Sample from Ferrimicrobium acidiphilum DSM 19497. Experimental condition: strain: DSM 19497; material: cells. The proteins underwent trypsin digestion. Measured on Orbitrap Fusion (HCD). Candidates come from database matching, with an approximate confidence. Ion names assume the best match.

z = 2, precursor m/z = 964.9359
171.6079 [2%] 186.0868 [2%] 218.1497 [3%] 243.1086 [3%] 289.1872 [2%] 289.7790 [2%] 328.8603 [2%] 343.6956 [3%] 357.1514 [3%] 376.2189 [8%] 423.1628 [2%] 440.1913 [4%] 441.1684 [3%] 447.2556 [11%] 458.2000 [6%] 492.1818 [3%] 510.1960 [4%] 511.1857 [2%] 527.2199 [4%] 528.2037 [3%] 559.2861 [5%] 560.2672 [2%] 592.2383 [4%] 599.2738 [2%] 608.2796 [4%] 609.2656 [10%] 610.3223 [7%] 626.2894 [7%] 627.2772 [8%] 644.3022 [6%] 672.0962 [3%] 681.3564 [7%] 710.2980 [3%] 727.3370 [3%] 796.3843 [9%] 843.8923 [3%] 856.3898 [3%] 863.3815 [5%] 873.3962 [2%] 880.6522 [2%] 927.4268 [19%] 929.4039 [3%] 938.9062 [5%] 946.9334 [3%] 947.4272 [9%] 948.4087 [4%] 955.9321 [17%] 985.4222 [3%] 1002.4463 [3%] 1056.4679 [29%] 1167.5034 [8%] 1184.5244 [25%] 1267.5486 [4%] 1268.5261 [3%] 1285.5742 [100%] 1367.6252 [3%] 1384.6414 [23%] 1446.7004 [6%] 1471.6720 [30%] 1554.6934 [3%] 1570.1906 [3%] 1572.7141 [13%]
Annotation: {"218.1497": "y2", "289.1872": "y3", "376.2189": "y4", "447.2556": "y5", "610.3223": "y6", "681.3564": "y7", "796.3843": "y8", "927.4268": "y9", "1056.4679": "y10", "1184.5244": "y11", "1285.5742": "y12", "1384.6414": "y13", "1471.6720": "y14", "1572.7141": "y15", "843.8923": "y16 2+", "186.0868": "b2", "243.1086": "b3", "357.1514": "b4", "458.2000": "b5", "644.3022": "b7", "1002.4463": "b10", "1167.5034": "y11-NH3", "1367.6252": "y13-NH3", "440.1913": "b5-H2O", "441.1684": "b5-NH3", "527.2199": "b6-H2O", "528.2037": "b6-NH3", "626.2894": "b7-H2O", "627.2772": "b7-NH3", "727.3370": "b8-H2O", "985.4222": "b10-NH3", "955.9321": "p-H2O 2+"}
Top hit: ANGNTSVTQEMDAYASAAK
Match confidence: secure
Precursor error: -0.5 ppm; Intensity explained: 78%; Bond coverage: 16 of 18; Taxon: Ferrimicrobium acidiphilum